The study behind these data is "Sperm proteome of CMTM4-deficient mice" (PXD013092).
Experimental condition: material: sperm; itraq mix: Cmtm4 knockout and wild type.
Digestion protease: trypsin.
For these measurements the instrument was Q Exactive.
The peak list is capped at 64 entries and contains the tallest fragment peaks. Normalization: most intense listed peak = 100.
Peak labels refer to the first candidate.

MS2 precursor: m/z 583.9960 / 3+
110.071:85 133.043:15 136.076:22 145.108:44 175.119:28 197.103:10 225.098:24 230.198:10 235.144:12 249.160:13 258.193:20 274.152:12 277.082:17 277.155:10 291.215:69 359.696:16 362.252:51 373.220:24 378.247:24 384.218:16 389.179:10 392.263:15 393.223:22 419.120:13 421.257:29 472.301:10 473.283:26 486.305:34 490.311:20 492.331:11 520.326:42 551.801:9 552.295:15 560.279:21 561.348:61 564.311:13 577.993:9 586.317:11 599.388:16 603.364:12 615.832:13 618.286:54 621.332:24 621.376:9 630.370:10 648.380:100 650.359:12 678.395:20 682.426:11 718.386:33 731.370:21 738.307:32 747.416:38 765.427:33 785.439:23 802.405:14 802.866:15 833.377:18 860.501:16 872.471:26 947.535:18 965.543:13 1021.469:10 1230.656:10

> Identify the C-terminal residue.
Lysine [K].

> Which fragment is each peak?
291.215  y_1
362.252  y_2
490.311  y_3
561.348  y_4
648.380  y_5
785.439  y_6
393.223  y_6(2+)
872.471  y_7
1230.656  y_11
615.832  y_11(2+)
258.193  b_1
421.257  b_2
520.326  b_3
621.376  b_4
678.395  b_5
765.427  b_6
965.543  b_8
551.801  b_9(2+)
472.301  y_3-H2O
473.283  y_3-NH3
630.370  y_5-H2O
384.218  y_6-H2O(2+)
603.364  b_4-H2O
747.416  b_6-H2O
860.501  b_7-H2O
947.535  b_8-H2O
586.317  b_10-H2O(2+)
230.198  a_1
492.331  a_3
577.993  precursor-H2O(3+)
197.103  internal SH-CO
225.098  internal SH
110.071  imm H
136.076  imm Y
145.108  whole tag

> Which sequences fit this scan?
(+144.10)-IYVTGSLSHSAQAK(+144.10) [high, 99%]

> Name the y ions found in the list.
y1, y2, y3, y4, y5, y6, y7 and y11.